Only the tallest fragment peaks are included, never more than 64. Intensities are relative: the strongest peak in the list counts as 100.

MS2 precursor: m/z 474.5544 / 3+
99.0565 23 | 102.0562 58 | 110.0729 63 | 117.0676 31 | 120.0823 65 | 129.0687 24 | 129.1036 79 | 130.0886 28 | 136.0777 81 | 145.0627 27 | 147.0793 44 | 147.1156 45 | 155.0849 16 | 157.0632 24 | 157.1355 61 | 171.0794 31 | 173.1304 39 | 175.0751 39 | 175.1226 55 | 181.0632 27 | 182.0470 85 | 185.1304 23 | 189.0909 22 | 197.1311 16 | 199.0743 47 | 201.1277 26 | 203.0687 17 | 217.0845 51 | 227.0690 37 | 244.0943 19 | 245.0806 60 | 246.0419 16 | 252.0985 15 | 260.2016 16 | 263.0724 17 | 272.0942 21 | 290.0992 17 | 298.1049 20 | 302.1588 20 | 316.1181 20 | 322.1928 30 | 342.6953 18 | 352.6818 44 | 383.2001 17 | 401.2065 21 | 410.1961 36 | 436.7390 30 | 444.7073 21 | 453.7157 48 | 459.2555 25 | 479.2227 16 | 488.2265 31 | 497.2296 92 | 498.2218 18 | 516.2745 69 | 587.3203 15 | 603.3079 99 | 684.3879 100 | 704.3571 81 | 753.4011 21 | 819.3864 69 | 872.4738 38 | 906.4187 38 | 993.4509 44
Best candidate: EDALSSDTSGHFR (near certain)
Cleavages seen: 11 of 12; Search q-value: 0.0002; Protein's organism: Homo sapiens; Measured neutral mass: 1420.641 Da; Residues the ladder does not order: E1-D2
Assignments:
m/z 102.06: a1
m/z 110.07: imm(H)
m/z 117.07: int(SG-CO)
m/z 120.08: imm(F)
m/z 145.06: int(SG)
m/z 147.08: int(SS-CO)
m/z 157.06: int(SS-H2O)
m/z 157.14: int(AL-CO)
m/z 171.08: int(TS-H2O)
m/z 173.13: int(LS-CO)
m/z 175.08: int(SS)
m/z 175.12: y1
m/z 185.13: int(AL)
m/z 189.09: int(TS)
m/z 201.13: int(LS)
m/z 203.07: int(SD)
m/z 217.08: a2
m/z 227.07: b2-H2O
m/z 245.08: b2
m/z 298.10: b3-H2O
m/z 302.16: y5++
m/z 316.12: b3
m/z 322.19: y2
m/z 352.68: y6++
m/z 410.20: y7++
m/z 444.71: y8-H2O++
m/z 453.72: y8++
m/z 459.26: y3
m/z 488.23: y9-H2O++
m/z 497.23: y9++
m/z 498.22: b5-H2O
m/z 516.27: y4
m/z 603.31: y5
m/z 704.36: y6
m/z 819.39: y7
m/z 906.42: y8
m/z 993.45: y9

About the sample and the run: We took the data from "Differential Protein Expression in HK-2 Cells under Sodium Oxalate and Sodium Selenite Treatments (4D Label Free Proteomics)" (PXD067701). Sample: Homo sapiens. Urea lysis, FASP trypsin digestion; nanoLC (EASY nLC 1200, 30 cm C18, 150 min gradient) on Q Exactive HF-X, data-dependent acquisition, HCD top 60. Sample conditions: strain: HK-2; material: cells; treatment: sodium oxalate. The sample was digested using trypsin. Ion dissociation was performed by HCD.